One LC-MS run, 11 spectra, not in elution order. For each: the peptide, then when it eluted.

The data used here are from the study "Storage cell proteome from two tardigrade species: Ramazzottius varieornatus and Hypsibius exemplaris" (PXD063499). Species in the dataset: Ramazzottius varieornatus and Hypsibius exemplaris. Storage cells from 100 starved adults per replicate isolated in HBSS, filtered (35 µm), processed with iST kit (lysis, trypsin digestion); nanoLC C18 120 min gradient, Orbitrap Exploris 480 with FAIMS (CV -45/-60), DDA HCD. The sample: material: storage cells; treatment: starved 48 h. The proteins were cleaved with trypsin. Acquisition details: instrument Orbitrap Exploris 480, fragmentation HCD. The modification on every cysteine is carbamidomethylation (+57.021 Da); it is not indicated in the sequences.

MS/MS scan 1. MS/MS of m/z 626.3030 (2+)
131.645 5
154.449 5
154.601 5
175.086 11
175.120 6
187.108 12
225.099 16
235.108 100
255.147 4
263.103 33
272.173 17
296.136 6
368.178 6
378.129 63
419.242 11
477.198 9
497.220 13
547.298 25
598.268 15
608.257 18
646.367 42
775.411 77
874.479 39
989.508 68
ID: DFDVEVQFPR, high, 99%
Interpreted peaks: 175.120 [y1]; 235.108 [a2]; 255.147 [y2-NH3]; 263.103 [b2]; 272.173 [y2]; 378.129 [b3]; 419.242 [y3]; 477.198 [b4]; 547.298 [y4]; 646.367 [y5]; 775.411 [y6]; 874.479 [y7]; 989.508 [y8]
RT: 96.3 min

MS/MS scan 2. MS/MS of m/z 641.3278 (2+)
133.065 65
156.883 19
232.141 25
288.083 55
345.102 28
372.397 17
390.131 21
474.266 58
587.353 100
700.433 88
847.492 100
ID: GDDFFLIIEGR, high, 99%
Interpreted peaks: 232.141 [y2]; 288.083 [b3]; 474.266 [y4]; 587.353 [y5]; 700.433 [y6]; 847.492 [y7]
RT: 115.8 min

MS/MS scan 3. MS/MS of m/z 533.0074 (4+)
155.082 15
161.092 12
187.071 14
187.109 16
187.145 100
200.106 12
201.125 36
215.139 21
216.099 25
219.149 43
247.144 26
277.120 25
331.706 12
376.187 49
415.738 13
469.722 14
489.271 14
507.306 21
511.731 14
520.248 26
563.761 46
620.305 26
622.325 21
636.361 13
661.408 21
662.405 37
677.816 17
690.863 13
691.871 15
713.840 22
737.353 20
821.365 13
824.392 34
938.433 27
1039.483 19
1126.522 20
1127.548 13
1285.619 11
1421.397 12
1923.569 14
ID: VFEISQADLSTNSDDGFRK, high, 99%
Interpreted peaks: 187.071 [internal-AD]; 201.125 [internal-IS]; 216.099 [internal-SQ]; 219.149 [a2]; 247.144 [b2]; 277.120 [internal-FE]; 376.187 [b3]; 469.722 [y8(2+)]; 489.271 [b4]; 507.306 [y4]; 511.731 [y9-NH3(2+)]; 520.248 [y9(2+)]; 563.761 [y10(2+)]; 620.305 [y11(2+)]; 622.325 [y5]; 677.816 [y12(2+)]; 737.353 [y6]; 824.392 [y7]; 938.433 [y8]; 1039.483 [y9]; 1126.522 [y10]
RT: 76.2 min

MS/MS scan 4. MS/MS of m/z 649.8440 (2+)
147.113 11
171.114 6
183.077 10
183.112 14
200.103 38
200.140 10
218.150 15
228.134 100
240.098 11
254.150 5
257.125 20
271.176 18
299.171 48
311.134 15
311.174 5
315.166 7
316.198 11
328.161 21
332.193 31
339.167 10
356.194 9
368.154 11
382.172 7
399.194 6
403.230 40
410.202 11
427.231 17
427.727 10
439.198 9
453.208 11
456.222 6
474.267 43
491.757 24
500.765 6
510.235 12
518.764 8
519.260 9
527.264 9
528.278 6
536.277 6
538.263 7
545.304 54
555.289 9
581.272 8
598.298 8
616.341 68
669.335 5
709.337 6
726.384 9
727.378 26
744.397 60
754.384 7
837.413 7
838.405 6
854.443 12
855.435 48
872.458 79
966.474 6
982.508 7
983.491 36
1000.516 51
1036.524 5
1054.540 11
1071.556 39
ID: AGVAQQQAAAANAK, high, 99%
Interpreted peaks: 147.113 [y1]; 171.114 [internal-VA]; 200.103 [internal-AQ]; 200.140 [a3]; 218.150 [y2]; 228.134 [b3]; 257.125 [internal-QQ]; 271.176 [a4]; 299.171 [b4]; 315.166 [y3-NH3]; 328.161 [internal-AQQ]; 332.193 [y3]; 356.194 [internal-GVAQ]; 403.230 [y4]; 410.202 [b5-NH3]; 427.231 [b5]; 456.222 [internal-AQQQ]; 474.267 [y5]; 500.765 [y10(2+)]; 528.278 [y6-NH3]; 536.277 [y11(2+)]; 538.263 [b6-NH3]; 545.304 [y6]; 555.289 [b6]; 616.341 [y7]; 726.384 [a8]; 727.378 [y8-NH3]; 744.397 [y8]; 754.384 [b8]; 855.435 [y9-NH3]; 872.458 [y9]; 983.491 [y10-NH3]; 1000.516 [y10]; 1071.556 [y11]
RT: 22.2 min

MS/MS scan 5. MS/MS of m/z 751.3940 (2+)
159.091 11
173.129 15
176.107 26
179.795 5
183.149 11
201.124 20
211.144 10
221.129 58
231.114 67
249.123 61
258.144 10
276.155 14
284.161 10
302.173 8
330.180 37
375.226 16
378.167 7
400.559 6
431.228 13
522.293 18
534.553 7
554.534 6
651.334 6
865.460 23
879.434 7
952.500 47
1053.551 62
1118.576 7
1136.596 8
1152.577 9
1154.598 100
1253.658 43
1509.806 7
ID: FTVTTSLTEFVEK, high, 99%
Interpreted peaks: 173.129 [internal-TV-CO]; 201.124 [internal-TV]; 221.129 [a2]; 231.114 [b2-H2O]; 249.123 [b2]; 258.144 [y2-H2O]; 276.155 [y2]; 284.161 [internal-TVT-H2O]; 302.173 [internal-TVT]; 330.180 [b3-H2O]; 375.226 [y3]; 378.167 [internal-TEF]; 431.228 [b4-H2O]; 522.293 [y4]; 651.334 [y5]; 865.460 [y7]; 952.500 [y8]; 1053.551 [y9]; 1136.596 [y10-H2O]; 1154.598 [y10]; 1253.658 [y11]
RT: 97.5 min

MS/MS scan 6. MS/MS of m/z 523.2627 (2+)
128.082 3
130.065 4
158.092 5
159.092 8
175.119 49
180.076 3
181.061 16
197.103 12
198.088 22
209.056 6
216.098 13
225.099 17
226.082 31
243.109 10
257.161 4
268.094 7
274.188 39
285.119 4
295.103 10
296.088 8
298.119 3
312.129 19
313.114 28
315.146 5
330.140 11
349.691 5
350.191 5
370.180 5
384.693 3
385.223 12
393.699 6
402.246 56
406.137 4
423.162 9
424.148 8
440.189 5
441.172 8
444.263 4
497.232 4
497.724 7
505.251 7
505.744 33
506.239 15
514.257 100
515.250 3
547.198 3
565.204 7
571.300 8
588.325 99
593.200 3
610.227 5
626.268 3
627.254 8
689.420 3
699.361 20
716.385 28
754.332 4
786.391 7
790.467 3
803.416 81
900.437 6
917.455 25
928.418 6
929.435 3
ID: QNSQWQVR, high, 99%
Interpreted peaks: 158.092 [y1-NH3]; 159.092 [imm W]; 175.119 [y1]; 198.088 [internal-SQ-H2O]; 216.098 [internal-SQ]; 225.099 [b2-H2O]; 226.082 [b2-NH3]; 243.109 [b2]; 257.161 [y2-NH3]; 274.188 [y2]; 312.129 [b3-H2O]; 313.114 [b3-NH3]; 315.146 [internal-QW]; 330.140 [b3]; 385.223 [y3-NH3]; 393.699 [y6-NH3(2+)]; 402.246 [y3]; 440.189 [b4-H2O]; 441.172 [b4-NH3]; 514.257 [parent-H2O(2+)]; 571.300 [y4-NH3]; 588.325 [y4]; 626.268 [b5-H2O]; 627.254 [b5-NH3]; 699.361 [y5-NH3]; 716.385 [y5]; 754.332 [b6-H2O]; 786.391 [y6-NH3]; 803.416 [y6]; 900.437 [y7-NH3]; 917.455 [y7]
RT: 37.4 min

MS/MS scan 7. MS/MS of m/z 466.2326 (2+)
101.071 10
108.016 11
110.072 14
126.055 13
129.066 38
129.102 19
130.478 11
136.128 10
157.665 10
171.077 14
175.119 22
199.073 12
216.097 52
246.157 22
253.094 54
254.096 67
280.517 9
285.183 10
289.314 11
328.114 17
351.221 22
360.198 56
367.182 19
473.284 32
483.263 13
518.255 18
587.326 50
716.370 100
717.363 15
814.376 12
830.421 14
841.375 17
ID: TNENINAR, high, 99%
Interpreted peaks: 175.119 [y1]; 199.073 [b2-NH3]; 216.097 [b2]; 246.157 [y2]; 328.114 [b3-NH3]; 360.198 [y3]; 473.284 [y4]; 587.326 [y5]; 716.370 [y6]; 830.421 [y7]
RT: 16.8 min

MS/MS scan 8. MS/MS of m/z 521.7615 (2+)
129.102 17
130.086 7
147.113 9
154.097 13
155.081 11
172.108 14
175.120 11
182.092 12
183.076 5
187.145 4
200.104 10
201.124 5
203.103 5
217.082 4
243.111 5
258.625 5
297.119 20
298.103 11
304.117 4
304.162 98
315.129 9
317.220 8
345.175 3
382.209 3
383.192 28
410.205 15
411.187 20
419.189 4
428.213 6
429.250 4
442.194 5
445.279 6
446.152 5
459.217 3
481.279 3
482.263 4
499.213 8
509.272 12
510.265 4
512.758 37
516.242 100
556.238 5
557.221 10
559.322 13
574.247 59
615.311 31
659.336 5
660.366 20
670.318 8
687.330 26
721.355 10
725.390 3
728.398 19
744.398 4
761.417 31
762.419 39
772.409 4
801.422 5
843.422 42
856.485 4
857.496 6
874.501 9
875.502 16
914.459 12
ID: QADLVPDER, high, 99%
Interpreted peaks: 172.108 [a2]; 175.120 [y1]; 182.092 [b2-H2O]; 183.076 [b2-NH3]; 200.104 [b2]; 258.625 [y4(2+)]; 297.119 [b3-H2O]; 298.103 [b3-NH3]; 304.162 [y2]; 315.129 [b3]; 410.205 [b4-H2O]; 411.187 [b4-NH3]; 419.189 [y3]; 428.213 [b4]; 499.213 [y4-NH3]; 509.272 [b5-H2O]; 512.758 [parent-H2O(2+)]; 516.242 [y4]; 615.311 [y5]; 721.355 [b7-H2O]; 728.398 [y6]; 843.422 [y7]; 914.459 [y8]
Likely also present: KSENDILTTNQGLK [z=3] - 147.113 [y1]; 317.220 [y3]; 345.175 [b3]; 445.279 [y4]; 459.217 [b4]; 559.322 [y5]; 574.247 [b5]; 660.366 [y6]; 687.330 [b6]; 761.417 [y7]; 874.501 [y8]
RT: 44.2 min

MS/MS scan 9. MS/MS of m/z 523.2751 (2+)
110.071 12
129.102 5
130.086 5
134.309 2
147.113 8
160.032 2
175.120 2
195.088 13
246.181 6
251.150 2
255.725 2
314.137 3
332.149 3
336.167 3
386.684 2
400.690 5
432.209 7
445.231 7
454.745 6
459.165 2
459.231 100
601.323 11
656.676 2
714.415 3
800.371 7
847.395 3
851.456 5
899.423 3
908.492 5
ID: HGHLPEEVK, high, 99%
Interpreted peaks: 110.071 [imm H]; 129.102 [y1-H2O]; 130.086 [y1-NH3]; 147.113 [y1]; 195.088 [b2]; 246.181 [y2]; 251.150 [internal-HL]; 314.137 [b3-H2O]; 332.149 [b3]; 336.167 [b6(2+)]; 400.690 [b7(2+)]; 445.231 [b4]; 454.745 [y8(2+)]; 601.323 [y5]; 714.415 [y6]; 800.371 [b7]; 851.456 [y7]; 908.492 [y8]
RT: 17.7 min

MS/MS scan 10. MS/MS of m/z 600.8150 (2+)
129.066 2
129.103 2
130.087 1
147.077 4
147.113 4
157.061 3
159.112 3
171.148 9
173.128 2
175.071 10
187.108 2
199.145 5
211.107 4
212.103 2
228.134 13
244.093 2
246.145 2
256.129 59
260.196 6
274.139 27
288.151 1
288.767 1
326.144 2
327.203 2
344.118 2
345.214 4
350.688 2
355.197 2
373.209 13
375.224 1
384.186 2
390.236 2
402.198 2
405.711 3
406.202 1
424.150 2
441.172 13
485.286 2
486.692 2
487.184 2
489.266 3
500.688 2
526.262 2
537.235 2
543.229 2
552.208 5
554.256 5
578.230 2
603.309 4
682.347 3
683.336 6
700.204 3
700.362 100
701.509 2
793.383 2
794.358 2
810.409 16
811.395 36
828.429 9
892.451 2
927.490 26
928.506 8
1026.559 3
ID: SSVVQPNNDLK, high, 99%
Interpreted peaks: 129.103 [y1-H2O]; 130.087 [y1-NH3]; 147.077 [a2]; 147.113 [y1]; 157.061 [b2-H2O]; 159.112 [internal-SV-CO]; 171.148 [internal-VV-CO]; 175.071 [b2]; 187.108 [internal-SV]; 199.145 [internal-VV]; 212.103 [internal-PN]; 228.134 [internal-VQ]; 246.145 [a3]; 256.129 [b3-H2O]; 260.196 [y2]; 274.139 [b3]; 326.144 [internal-PNN]; 327.203 [internal-VVQ]; 344.118 [internal-NND]; 345.214 [a4]; 350.688 [y6(2+)]; 355.197 [b4-H2O]; 373.209 [b4]; 375.224 [y3]; 405.711 [y7-H2O(2+)]; 406.202 [y7-NH3(2+)]; 441.172 [internal-PNND]; 489.266 [y4]; 554.256 [internal-PNNDL]; 603.309 [y5]; 682.347 [y6-H2O]; 683.336 [y6-NH3]; 700.362 [y6]; 810.409 [y7-H2O]; 811.395 [y7-NH3]; 828.429 [y7]; 927.490 [y8]; 1026.559 [y9]
RT: 35.3 min

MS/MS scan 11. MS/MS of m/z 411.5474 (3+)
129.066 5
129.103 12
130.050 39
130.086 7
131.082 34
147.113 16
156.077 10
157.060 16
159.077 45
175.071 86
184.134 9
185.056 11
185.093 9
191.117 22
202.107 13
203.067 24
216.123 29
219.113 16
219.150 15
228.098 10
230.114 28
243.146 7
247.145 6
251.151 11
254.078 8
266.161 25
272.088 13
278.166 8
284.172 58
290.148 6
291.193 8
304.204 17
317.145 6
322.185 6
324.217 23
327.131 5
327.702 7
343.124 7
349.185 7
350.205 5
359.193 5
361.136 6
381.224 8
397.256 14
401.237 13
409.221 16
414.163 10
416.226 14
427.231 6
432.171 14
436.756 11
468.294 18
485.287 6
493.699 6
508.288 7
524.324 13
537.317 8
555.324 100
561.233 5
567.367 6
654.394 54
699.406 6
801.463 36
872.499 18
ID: DSSAAFVSAIHK, high, 99%
Interpreted peaks: 129.103 [y1-H2O]; 130.086 [y1-NH3]; 131.082 [internal-SA-CO]; 147.113 [y1]; 159.077 [internal-SA]; 175.071 [a2]; 185.056 [b2-H2O]; 191.117 [internal-AF-CO]; 203.067 [b2]; 219.113 [internal-AF]; 219.150 [internal-FV-CO]; 230.114 [internal-SAA]; 247.145 [internal-FV]; 251.151 [internal-IH]; 266.161 [y2-H2O]; 272.088 [b3-H2O]; 278.166 [y5(2+)]; 284.172 [y2]; 290.148 [internal-AAF]; 317.145 [internal-SSAA]; 322.185 [internal-AIH]; 327.702 [y6(2+)]; 343.124 [b4-H2O]; 361.136 [b4]; 397.256 [y3]; 401.237 [y7(2+)]; 409.221 [internal-SAIH]; 414.163 [b5-H2O]; 432.171 [b5]; 436.756 [y8(2+)]; 468.294 [y4]; 537.317 [y5-H2O]; 555.324 [y5]; 561.233 [b6-H2O]; 654.394 [y6]; 801.463 [y7]; 872.499 [y8]
RT: 54.9 min